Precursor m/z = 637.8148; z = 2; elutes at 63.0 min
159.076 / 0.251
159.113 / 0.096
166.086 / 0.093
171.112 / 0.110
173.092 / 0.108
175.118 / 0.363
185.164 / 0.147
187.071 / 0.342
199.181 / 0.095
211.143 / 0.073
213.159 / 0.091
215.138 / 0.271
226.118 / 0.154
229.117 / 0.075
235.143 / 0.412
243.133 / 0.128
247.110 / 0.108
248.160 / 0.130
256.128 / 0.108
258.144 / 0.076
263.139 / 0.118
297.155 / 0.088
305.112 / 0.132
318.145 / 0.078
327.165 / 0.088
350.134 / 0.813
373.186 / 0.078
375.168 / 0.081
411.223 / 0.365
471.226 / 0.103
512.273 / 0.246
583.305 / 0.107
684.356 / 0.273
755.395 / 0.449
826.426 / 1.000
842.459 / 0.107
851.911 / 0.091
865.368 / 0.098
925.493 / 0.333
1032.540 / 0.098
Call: DAYVAATATYTK
ID confidence: very strong, 99%
Modified residues: none
Chemical formula: C57H87N13O20
Calculated monoisotopic mass: 1273.6190 Da
Error: -3.1 ppm
Matched intensity: 63%
Cleavages seen: 9 of 11
Fragment matches:
mz,ion
159.076,a2
171.112,internal-VA
173.092,internal-AT
187.071,b2
235.143,internal-YV-CO
248.160,y2
263.139,internal-YV
350.134,b3
411.223,y3
512.273,y4
583.305,y5
684.356,y6
755.395,y7
826.426,y8
925.493,y9

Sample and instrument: Protease used: trypsin. Spectra from Orbitrap Fusion.